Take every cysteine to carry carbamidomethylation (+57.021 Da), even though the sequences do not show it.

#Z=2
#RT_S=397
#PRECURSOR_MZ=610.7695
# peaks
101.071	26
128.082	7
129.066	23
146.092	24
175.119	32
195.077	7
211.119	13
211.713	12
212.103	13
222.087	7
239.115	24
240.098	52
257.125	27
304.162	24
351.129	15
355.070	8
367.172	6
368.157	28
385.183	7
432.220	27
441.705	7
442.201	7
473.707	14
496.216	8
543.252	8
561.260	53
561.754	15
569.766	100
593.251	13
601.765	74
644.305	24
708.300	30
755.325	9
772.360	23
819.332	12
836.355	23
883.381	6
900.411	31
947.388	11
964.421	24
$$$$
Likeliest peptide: QQQQM(+15.99)EQER (0.99)
Formula: C46H77N17O20S; Monoisotopic mass: 1219.5251 Da; Bond coverage: 7 of 8; Source protein: Plectin (PLEC, Q15149); Residues: 2674-2682; Protein's organism: Homo sapiens; Precursor neutral mass: 1219.524 Da; Residues the ladder does not order: none
Ions assigned: {"precursor-H2O++": 601.765, "y4": 561.260, "b2-NH3": 240.098, "y1": 175.119, "y5": 708.300, "b3-NH3": 368.157, "y3": 432.220, "b2": 257.125, "a1": 101.071, "b2-H2O": 239.115, "y7": 964.421, "y2": 304.162, "y5-CH4SO": 644.305, "y6-CH4SO": 772.360, "y6": 836.355, "y7-H2O++": 473.707, "y6-NH3": 819.332, "y7-NH3": 947.388, "b4-NH3": 496.216, "y4-H2O": 543.252, "b3": 385.183, "b3-H2O": 367.172}

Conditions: Sample organism: Homo sapiens. The sample: treatment: anti-DDX4 immunoprecipitation; extract: immunoprecipitate. The sample was digested using trypsin. Measured on LTQ Orbitrap Elite (HCD).